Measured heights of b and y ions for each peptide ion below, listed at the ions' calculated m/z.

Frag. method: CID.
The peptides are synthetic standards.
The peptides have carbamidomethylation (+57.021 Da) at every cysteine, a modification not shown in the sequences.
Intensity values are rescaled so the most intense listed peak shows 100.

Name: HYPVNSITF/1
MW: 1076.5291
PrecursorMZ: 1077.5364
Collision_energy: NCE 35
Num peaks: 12
301.1295 2 b2
380.2180 8 y3
398.1823 12 b3
497.2507 8 b4
581.2930 2 y5
611.2936 9 b5
680.3614 5 y6
698.3256 9 b6
777.4141 100 y7
811.4097 38 b7
912.4574 31 b8
940.4775 34 y8

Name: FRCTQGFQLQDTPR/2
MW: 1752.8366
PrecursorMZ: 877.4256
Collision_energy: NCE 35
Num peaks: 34
272.1717 2 y2
304.1768 2 b2
373.2194 35 y3
429.2274 1 y7^2
464.2075 2 b3
488.2463 3 y4
502.7616 3 y8^2
513.2347 1 b8^2
531.2723 4 y9^2
565.2551 3 b4
569.7767 2 b9^2
616.3049 5 y5
645.8255 3 y11^2
691.3195 1 b11^2
693.3137 3 b5
725.8408 1 y12^2
729.3890 4 y6
741.8433 3 b12^2
750.3351 4 b6
790.3698 8 b13^2
803.8914 3 y13^2
857.4476 7 y7
897.4036 3 b7
1004.5160 3 y8
1025.4622 3 b8
1061.5375 10 y9
1138.5463 4 b9
1189.5961 3 y10
1266.6049 4 b10
1290.6437 5 y11
1381.6317 100 b11
1450.6743 7 y12
1482.6794 6 b12
1579.7322 2 b13

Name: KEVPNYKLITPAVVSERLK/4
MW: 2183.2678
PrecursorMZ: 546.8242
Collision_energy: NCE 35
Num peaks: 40
208.6526 2 y3^2
260.1969 2 y2
316.6899 5 y5^2
357.2133 9 b3
366.2242 18 y6^2
367.2205 2 y10^3
415.7584 5 y7^2
416.2980 7 y3
442.6099 2 y12^3
451.2769 1 y8^2
452.2625 1 b12^3
485.3082 5 y13^3
486.7793 6 b8^2
499.8033 25 y9^2
518.3081 3 b14^3
539.6627 2 y14^3
550.3271 6 y10^2
568.3090 3 b5
577.6769 3 y15^3
590.3329 2 b16^3
593.8452 4 b10^2
606.8691 25 y11^2
610.0279 13 y16^3
632.3726 49 y5
643.0507 39 y17^3
663.4112 54 y12^2
677.8901 35 b12^2
680.0613 37 b18^3
686.0649 100 y18^3
727.4587 36 y13^2
731.3723 37 b6
776.9585 2 b14^2
808.9904 2 y14^2
830.5094 8 y7
859.4672 3 b7
884.9958 1 b16^2
901.5466 2 y8
914.5382 9 y16^2
998.5993 6 y9
1099.6470 1 y10

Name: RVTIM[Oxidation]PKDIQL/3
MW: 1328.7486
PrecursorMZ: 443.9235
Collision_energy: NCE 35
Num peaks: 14
132.1019 5 y1
309.1756 33 b5^2
357.2245 2 b3
373.2445 1 y3
421.7495 2 b7^2
430.7310 2 y7^2
470.3085 8 b4
479.2629 2 b8^2
535.8050 9 b9^2
587.3311 1 y10^2
599.8343 100 b10^2
617.3439 8 b5
713.4192 4 y6
714.3967 2 b6

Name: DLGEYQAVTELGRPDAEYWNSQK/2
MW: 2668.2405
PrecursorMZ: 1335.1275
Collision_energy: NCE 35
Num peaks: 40
476.2463 6 y4
578.2457 2 b5
662.3256 12 y5
706.3043 2 b6
716.8570 1 b13^2
777.3414 6 b7
825.3890 20 y6
858.4154 3 b16^2
876.4098 8 b8
897.4263 1 y15^2
946.9605 4 y16^2
954.4316 5 y7
977.4575 2 b9
982.4791 11 y17^2
1025.4686 61 y8
1046.5083 9 y18^2
1106.5000 4 b10
1128.0400 14 y19^2
1140.4956 3 y9
1154.5294 2 b20^2
1192.5613 5 y20^2
1198.0455 1 b21^2
1219.5841 7 b11
1221.0720 17 y21^2
1237.5483 39 y10
1262.0748 2 b22^2
1276.6056 2 b12
1277.6140 100 y22^2
1393.6495 7 y11
1432.7067 52 b13
1450.6710 30 y12
1529.7594 8 b14
1563.7550 24 y13
1644.7864 58 b15
1692.7976 10 y14
1715.8235 6 b16
1793.8453 28 y15
1844.8661 18 b17
1892.9137 11 y16
1963.9508 8 y17

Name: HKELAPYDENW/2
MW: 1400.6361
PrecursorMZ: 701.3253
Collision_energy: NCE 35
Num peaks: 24
205.0972 3 y1
266.1612 3 b2
319.1401 6 y2
395.2037 4 b3
420.2242 2 b7^2
448.1827 5 y3
477.7376 19 b8^2
508.2878 15 b4
542.2589 12 b9^2
563.2096 10 y4
579.3250 67 b5
599.2804 100 b10^2
632.7958 10 y10^2
676.3777 13 b6
726.2729 3 y5
823.3257 83 y6
839.4410 12 b7
894.3629 20 y7
954.4680 27 b8
1007.4469 3 y8
1083.5105 19 b9
1136.4895 4 y9
1197.5535 12 b10
1264.5845 3 y10

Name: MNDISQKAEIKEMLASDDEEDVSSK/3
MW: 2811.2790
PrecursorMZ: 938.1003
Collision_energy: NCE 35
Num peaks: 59
321.1768 10 y3
361.1176 19 b3
397.1823 2 y7^2
409.1973 2 b7^2
420.2453 10 y4
444.7158 4 b8^2
454.6958 2 y8^2
474.2017 6 b4
509.2371 4 b9^2
512.2093 5 y9^2
535.2722 9 y5
555.7253 1 y10^2
561.2337 3 b5
565.7792 5 b10^2
629.8267 8 b11^2
647.7859 3 y12^2
664.3148 7 y6
689.2923 11 b6
694.3480 27 b12^2
713.3062 1 y13^2
759.8682 22 b13^2
777.8275 4 y14^2
793.3574 15 y7
816.4102 31 b14^2
817.3873 13 b7
841.8749 10 y15^2
851.9288 29 b15^2
888.4244 19 b8
895.4448 23 b16^2
898.4169 27 y16^2
908.3843 44 y8
952.9583 2 b17^2
962.9382 4 y17^2
998.4568 10 y18^2
1010.4717 22 b18^2
1017.4670 29 b9
1023.4113 43 y9
1062.5043 11 y19^2
1074.9930 5 b19^2
1110.4434 100 y10
1126.5336 7 y20^2
1130.5510 41 b10
1139.5143 6 b20^2
1170.0496 27 y21^2
1181.4805 85 y11
1197.0278 31 b21^2
1226.5916 12 y22^2
1246.5620 27 b22^2
1258.6460 6 b11
1284.1051 3 y23^2
1290.0780 2 b23^2
1294.5645 23 y12
1333.5940 10 b24^2
1387.6886 10 b12
1425.6050 15 y13
1518.7291 2 b13
1554.6476 7 y14
1631.8131 3 b14
1682.7426 2 y15